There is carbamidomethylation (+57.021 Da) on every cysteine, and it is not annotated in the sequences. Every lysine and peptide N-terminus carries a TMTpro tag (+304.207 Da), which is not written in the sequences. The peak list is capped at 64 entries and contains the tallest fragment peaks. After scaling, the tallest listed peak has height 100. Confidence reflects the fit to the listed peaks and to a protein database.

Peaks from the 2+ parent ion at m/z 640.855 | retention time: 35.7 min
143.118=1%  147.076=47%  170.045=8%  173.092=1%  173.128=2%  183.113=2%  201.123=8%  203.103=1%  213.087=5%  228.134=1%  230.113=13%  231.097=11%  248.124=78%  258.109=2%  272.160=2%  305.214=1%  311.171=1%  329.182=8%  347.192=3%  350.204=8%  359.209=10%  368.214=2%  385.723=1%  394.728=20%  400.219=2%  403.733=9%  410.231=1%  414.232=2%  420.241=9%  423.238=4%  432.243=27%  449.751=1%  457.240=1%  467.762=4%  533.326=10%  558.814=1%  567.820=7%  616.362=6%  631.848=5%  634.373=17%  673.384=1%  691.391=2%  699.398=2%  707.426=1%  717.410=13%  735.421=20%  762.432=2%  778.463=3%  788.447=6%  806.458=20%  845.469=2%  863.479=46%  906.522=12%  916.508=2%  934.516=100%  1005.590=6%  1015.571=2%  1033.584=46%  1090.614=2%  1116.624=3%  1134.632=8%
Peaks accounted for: 147.08 is y1, 173.09 is int TA, 173.13 is int VT-CO, 183.11 is int VT-H2O, 201.12 is int VT, 203.10 is int TT, 228.13 is int GAV, 230.11 is y2-H2O, 231.10 is y2-NH3, 248.12 is y2, 272.16 is int AVT, 305.21 is whole tag, 329.18 is y3-H2O, 347.19 is y3, 400.22 is y4-H2O, 420.24 is b1, 457.24 is y5-H2O, 533.33 is b2, 616.36 is b3-H2O, 631.85 is precursor-H2O++, 634.37 is b3, 707.43 is a4, 717.41 is b4-H2O, 735.42 is b4, 778.46 is a5, 788.45 is b5-H2O, 806.46 is b5, 845.47 is b6-H2O, 863.48 is b6, 906.52 is a7, 916.51 is b7-H2O, 934.52 is b7, 1005.59 is a8, 1015.57 is b8-H2O, 1033.58 is b8, 1116.62 is b9-H2O, 1134.63 is b9
Candidate peptides:
* DLTTAGAVTQ - 99%
Modifications: only the fixed ones
Monoisotopic mass: 1279.6944 Da
Intensity explained: 81%
Bonds covered: 9 of 9
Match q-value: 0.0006
Order taken from the database: none

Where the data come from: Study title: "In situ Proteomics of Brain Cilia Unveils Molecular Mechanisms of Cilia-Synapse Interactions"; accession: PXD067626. Organism of origin: Mus musculus. Sample details: extract: streptavidin-enriched biotinylated proteins; fraction: fraction 3. Proteins were subjected to digestion with trypsin. The data were collected using HCD fragmentation.